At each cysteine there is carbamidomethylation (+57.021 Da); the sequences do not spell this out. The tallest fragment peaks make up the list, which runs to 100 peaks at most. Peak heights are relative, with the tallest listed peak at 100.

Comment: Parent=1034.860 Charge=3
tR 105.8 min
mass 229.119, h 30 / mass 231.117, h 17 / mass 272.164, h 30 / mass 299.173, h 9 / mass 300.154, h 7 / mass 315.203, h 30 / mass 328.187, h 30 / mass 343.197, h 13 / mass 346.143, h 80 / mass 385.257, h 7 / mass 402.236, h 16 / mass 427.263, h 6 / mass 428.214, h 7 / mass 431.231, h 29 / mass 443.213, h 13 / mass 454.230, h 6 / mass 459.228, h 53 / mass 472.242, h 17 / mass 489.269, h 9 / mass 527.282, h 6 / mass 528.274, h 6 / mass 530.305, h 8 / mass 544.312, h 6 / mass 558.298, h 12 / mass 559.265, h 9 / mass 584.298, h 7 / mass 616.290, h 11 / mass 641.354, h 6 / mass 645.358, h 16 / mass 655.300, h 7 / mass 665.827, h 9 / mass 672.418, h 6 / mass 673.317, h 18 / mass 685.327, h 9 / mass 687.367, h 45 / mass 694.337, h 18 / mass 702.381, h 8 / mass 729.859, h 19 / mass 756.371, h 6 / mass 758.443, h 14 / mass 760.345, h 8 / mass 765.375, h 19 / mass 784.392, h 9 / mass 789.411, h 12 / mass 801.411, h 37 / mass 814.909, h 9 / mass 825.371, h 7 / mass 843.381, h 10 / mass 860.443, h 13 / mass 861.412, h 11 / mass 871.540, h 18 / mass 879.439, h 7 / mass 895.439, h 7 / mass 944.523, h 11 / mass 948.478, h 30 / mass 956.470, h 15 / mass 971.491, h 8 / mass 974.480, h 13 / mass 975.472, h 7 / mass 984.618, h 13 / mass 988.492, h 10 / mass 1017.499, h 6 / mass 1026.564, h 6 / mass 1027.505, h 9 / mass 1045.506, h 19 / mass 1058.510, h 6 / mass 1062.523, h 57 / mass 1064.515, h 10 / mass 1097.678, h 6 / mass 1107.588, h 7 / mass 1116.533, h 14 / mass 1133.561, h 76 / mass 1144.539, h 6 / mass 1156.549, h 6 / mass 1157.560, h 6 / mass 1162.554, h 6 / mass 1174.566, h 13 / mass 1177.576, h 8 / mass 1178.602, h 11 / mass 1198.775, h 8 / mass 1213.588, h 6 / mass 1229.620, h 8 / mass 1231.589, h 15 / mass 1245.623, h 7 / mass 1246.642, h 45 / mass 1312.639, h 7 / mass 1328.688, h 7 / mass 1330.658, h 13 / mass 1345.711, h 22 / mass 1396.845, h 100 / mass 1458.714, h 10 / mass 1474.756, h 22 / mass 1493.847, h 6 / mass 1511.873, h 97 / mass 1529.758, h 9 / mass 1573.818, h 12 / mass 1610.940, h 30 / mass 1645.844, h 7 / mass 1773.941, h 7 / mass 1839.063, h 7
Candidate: SALAESGGSTLAEGVGAAVEVLANFNPTSSPAK
Match confidence: 0.99
Other possibilities: nothing close
Mods: none | Elemental formula: C133H216N36O49 | Intensity explained: 48% | Bonds covered: 25 of 32 | Source protein: Plastid lipid-associated protein/fibrillin conserved domain-containing protein (Esi_0033_0059, D7FXJ9) | Protein positions: 62-94 | Species: Ectocarpus siliculosus
Peak assignments: 315.203 y3+; 402.236 y4+; 489.269 y5+; 687.367 y7+; 801.411 y8+; 948.478 y9+; 1062.523 y10+; 1133.561 y11+; 1246.642 y12+; 1345.711 y13+; 1474.756 y14+; 1573.818 y15+; 272.164 b3+; 343.197 b4+; 472.242 b5+; 559.265 b6+; 616.290 b7+; 673.317 b8+; 760.345 b9+; 974.480 b11+; 1045.506 b12+; 1174.566 b13+; 1231.589 b14+; 1330.658 b15+; 1458.714 b17+; 1529.758 b18+; 784.392 y8-NH3+; 1116.533 y11-NH3+; 1229.620 y12-NH3+; 1328.688 y13-NH3+; 454.230 b5-H2O+; 655.300 b8-H2O+; 843.381 b10-H2O+; 956.470 b11-H2O+; 1027.505 b12-H2O+; 1156.549 b13-H2O+; 1213.588 b14-H2O+; 1312.639 b15-H2O+; 229.119 int. VE; 299.173 int. LAN; 300.154 int. AVE; 328.187 int. VEV; 1157.560 b13-H2O+ M+1

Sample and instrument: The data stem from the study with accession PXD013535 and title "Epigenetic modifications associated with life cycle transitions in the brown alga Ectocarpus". Sample species: Ectocarpus siliculosus. Conditions of this sample: strain: Ec32; material: histones from isolated nuclei; extract: acid-extracted histones, SDS-PAGE gel band, protease digest. Peptides were generated by digestion with trypsin. These are HCD spectra acquired on Q Exactive HF-X.